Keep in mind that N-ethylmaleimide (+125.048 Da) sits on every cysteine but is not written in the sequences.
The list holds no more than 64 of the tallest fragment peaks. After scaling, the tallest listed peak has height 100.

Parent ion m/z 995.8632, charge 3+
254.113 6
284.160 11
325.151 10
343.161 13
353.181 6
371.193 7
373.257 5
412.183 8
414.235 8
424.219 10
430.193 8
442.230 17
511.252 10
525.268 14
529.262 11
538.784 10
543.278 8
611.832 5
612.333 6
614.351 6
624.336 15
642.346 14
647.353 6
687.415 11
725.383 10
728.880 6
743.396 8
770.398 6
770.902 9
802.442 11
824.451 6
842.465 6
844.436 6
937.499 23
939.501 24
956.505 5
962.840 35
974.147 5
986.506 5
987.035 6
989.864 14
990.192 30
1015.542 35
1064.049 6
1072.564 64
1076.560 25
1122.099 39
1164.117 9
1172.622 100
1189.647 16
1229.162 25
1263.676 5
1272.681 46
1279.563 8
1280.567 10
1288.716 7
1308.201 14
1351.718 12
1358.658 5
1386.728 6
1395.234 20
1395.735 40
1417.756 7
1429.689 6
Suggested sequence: VPSSASITVNGVSQQLEVLHHDNTVVVR
Probability correct: 99%
Modified residues: none
Monoisotopic mass: 2984.5679 Da
Error: -0.1 ppm
Matched intensity: 87%
Backbone bonds with an ion: 20 of 27
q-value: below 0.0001
Species: Drosophila melanogaster
Measured neutral mass: 2984.568 Da
Peak assignments:
254.113 6 ?
284.160 11 b3
325.151 10 ?
343.161 13 internal-PSSA
353.181 6 b4-18
371.193 7 b4
373.257 5 y3
412.183 8 ?
414.235 8 a5
424.219 10 b5-18
430.193 8 internal-DNTV
442.230 17 b5
511.252 10 b6-18
525.268 14 ?
529.262 11 b6
538.784 10 y9(2+)
543.278 8 internal-PSSASI
611.832 5 ?
612.333 6 ?
614.351 6 a7
624.336 15 b7-18
642.346 14 b7
647.353 6 ?
687.415 11 y6
725.383 10 b8-18
728.880 6 ?
743.396 8 b8
770.398 6 ?
770.902 9 ?
802.442 11 y7
824.451 6 b9-18
842.465 6 b9
844.436 6 ?
937.499 23 y16(2+)
939.501 24 y8
956.505 5 b10
962.840 35 y27(3+)
974.147 5 ?
986.506 5 ?
987.035 6 y17(2+)
989.864 14 precursor-18(3+)
990.192 30 precursor-17(3+)
1015.542 35 y18(2+)
1064.049 6 y19-17(2+)
1072.564 64 y19(2+)
1076.560 25 y9
1122.099 39 y20(2+)
1164.117 9 y21-17(2+)
1172.622 100 y21(2+)
1189.647 16 y10
1229.162 25 y22(2+)
1263.676 5 y23-18(2+)
1272.681 46 y23(2+)
1279.563 8 ?
1280.567 10 ?
1288.716 7 y11
1308.201 14 y24(2+)
1351.718 12 y25(2+)
1358.658 5 ?
1386.728 6 y26-17(2+)
1395.234 20 y26(2+)
1395.735 40 y26(2+)+i
1417.756 7 y12
1429.689 6 ?

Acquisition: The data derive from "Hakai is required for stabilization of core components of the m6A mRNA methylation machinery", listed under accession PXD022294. The sample is from Drosophila melanogaster. Experimental condition: strain: S2R+; material: cells; genotype: control knockdown (lacZ dsRNA). Digestion: trypsin. Instrument and fragmentation method: Q Exactive Plus, HCD.